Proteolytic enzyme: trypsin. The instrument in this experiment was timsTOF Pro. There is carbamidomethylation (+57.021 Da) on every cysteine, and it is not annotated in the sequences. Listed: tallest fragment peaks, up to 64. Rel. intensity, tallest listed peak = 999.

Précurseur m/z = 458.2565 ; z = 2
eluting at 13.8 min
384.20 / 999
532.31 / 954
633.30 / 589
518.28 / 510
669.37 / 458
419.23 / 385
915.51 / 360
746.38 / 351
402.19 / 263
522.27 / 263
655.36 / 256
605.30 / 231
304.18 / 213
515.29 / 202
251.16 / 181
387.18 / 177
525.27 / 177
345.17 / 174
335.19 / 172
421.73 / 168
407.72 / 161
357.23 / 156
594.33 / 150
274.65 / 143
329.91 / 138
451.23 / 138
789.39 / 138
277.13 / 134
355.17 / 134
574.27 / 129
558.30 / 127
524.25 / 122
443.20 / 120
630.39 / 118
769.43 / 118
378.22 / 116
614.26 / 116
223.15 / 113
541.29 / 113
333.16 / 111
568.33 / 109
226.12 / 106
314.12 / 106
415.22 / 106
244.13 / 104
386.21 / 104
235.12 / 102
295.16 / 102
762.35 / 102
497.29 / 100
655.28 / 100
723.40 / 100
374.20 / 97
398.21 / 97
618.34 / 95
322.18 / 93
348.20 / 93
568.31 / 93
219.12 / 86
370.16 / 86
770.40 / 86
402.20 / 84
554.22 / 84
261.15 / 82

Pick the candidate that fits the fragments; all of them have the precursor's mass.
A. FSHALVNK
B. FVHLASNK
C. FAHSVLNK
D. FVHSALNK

The peptide is FVHLASNK (B). b and y ions with a match: 2 for A, 8 for B, 2 for C and 5 for D.

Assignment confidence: 99%
Fragment matches: y2-NH3+ = 244.13; y6++ = 335.19; b3+ = 384.20; int LASN = 386.21; y4-NH3+ = 402.20; y4+ = 419.23; b4+ = 497.29; y5-NH3+ = 515.29; y5+ = 532.31; b5+ = 568.33; b6+ = 655.36; y6+ = 669.37; precursor+ = 915.51